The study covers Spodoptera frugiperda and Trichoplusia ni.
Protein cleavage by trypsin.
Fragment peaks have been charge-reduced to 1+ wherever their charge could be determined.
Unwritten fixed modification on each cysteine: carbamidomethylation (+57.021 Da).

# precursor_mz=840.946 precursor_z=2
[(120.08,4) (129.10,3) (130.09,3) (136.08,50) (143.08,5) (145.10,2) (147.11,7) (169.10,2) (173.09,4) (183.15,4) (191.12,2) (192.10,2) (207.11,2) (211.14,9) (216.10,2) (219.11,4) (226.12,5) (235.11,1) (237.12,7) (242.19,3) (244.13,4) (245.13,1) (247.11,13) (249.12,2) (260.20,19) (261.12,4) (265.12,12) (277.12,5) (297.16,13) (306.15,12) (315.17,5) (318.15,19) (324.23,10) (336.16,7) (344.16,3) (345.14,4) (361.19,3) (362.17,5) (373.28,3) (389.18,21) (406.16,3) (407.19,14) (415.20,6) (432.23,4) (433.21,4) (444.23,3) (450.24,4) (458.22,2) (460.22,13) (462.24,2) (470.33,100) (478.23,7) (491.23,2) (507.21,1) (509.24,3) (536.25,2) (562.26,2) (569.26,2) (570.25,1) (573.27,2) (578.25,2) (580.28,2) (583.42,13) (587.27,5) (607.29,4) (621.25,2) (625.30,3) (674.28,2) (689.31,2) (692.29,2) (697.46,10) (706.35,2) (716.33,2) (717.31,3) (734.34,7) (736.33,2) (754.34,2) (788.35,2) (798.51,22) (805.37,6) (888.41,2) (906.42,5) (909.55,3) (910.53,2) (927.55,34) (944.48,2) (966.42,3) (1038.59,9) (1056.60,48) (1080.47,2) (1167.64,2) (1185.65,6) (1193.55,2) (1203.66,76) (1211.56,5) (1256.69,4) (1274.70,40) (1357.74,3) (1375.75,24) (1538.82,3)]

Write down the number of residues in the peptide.
15 residues long.

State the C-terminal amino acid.
Lysine (K)

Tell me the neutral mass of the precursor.
Neutral mass: 1679.877 Da; formula: (m/z − 1.00728) × 2.

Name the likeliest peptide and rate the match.
* AAYTAFEETNLPILK (very strong)

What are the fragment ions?
| m/z | ion |
|---|---|
| 147.11 | y1 +K |
| 260.20 | y2 +L |
| 373.28 | y3 +I |
| 470.33 | y4 +P |
| 583.42 | y5 +L |
| 697.46 | y6 +N |
| 798.51 | y7 +T |
| 927.55 | y8 +E |
| 1056.60 | y9 +E |
| 1203.66 | y10 +F |
| 1274.70 | y11 +A |
| 1375.75 | y12 +T |
| 1538.82 | y13 +Y |
| 143.08 | b2 +AA |
| 306.15 | b3 +Y |
| 407.19 | b4 +T |
| 478.23 | b5 +A |
| 625.30 | b6 +F |
| 754.34 | b7 +E |
| 1211.56 | b11 |
| 129.10 | y1-18 |
| 130.09 | y1-17 |
| 242.19 | y2-18 |
| 909.55 | y8-18 |
| 910.53 | y8-17 |
| 1038.59 | y9-18 |
| 1185.65 | y10-18 |
| 1256.69 | y11-18 |
| 1357.74 | y12-18 |
| 389.18 | b4-18 |
| 460.22 | b5-18 |
| 607.29 | b6-18 |
| 736.33 | b7-18 |
| 966.42 | b9-18 |
| 1080.47 | b10-18 |
| 1193.55 | b11-18 |
| 450.24 | a5 |
| 145.10 | internal TA-28 |
| 173.09 | internal TA |
| 183.15 | internal LP-28 |
| 191.12 | internal AF-28 |
| 207.11 | internal AY-28 |
| 211.14 | internal LP |
| 216.10 | internal TN |
| 219.11 | internal AF |
| 235.11 | internal AY |
| 237.12 | internal YT-28 |
| 247.11 | internal YT-18 |
| 249.12 | internal FE-28 |
| 265.12 | internal YT |
| 277.12 | internal FE |
| 318.15 | internal AYT-18 |
| 324.23 | internal LPI |
| 336.16 | internal AYT |
| 345.14 | internal ETN |
| 406.16 | internal FEE |
| 458.22 | internal ETNL |
| 507.21 | internal FEET |
| 120.08 | immonium F |
| 136.08 | immonium Y |

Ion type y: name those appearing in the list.
y1, y2, y3, y4, y5, y6, y7, y8, y9, y10, y11, y12 and y13.

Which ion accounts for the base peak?
The peak at m/z 470.33 is the ion y4, which here means the last 4 residues (PILK), charge 1+.